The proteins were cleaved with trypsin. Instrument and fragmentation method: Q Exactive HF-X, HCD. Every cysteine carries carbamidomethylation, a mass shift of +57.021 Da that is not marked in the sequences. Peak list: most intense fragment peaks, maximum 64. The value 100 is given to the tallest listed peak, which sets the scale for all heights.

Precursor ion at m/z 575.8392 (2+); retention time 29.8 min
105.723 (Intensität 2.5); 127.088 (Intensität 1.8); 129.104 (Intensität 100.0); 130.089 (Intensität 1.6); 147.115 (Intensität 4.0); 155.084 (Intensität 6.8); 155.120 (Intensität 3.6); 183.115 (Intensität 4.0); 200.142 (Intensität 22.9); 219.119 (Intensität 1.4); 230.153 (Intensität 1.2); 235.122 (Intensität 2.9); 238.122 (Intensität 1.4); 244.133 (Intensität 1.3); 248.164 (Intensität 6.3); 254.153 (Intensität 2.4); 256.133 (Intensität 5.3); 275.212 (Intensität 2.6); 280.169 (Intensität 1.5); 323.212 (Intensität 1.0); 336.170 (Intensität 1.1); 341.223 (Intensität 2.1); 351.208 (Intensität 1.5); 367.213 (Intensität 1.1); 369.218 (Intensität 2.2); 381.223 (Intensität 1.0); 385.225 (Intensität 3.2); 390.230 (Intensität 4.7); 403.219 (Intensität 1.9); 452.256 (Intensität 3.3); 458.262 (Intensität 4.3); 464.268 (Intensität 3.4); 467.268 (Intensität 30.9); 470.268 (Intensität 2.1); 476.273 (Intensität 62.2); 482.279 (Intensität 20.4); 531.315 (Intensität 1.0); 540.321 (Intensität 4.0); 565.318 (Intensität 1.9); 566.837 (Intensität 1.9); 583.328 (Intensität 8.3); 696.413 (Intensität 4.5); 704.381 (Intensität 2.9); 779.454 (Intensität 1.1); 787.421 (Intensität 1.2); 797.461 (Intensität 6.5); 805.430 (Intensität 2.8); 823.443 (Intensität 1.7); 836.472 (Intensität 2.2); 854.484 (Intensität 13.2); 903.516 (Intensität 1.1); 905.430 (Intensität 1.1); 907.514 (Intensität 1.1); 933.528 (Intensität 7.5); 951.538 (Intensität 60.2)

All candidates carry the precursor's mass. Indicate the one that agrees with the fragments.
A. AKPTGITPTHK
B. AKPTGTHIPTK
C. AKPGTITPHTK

Final answer: C, AKPGTITPHTK.

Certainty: 99%
Marked peaks: 127.09 (PG-CO internal), 129.10 (y1-H2O), 130.09 (y1-NH3), 147.12 (y1), 155.08 (PG internal), 183.12 (b2-NH3), 200.14 (b2), 230.15 (y2-H2O), 235.12 (PH internal), 238.12 (PGT-H2O internal), 248.16 (y2), 256.13 (PGT internal), 280.17 (b3-NH3), 336.17 (TPH internal), 367.21 (y3-H2O), 369.22 (PGTI internal), 385.23 (y3), 390.23 (y7-H2O++), 464.27 (y4-H2O), 467.27 (y9-H2O++), 470.27 (PGTIT internal), 476.27 (y9++), 482.28 (y4), 531.32 (y10-H2O++), 540.32 (y10++), 565.32 (y5-H2O), 566.84 (p-H2O++), 583.33 (y5), 696.41 (y6), 779.45 (y7-H2O), 797.46 (y7), 836.47 (y8-H2O), 854.48 (y8), 903.52 (b9), 933.53 (y9-H2O), 951.54 (y9)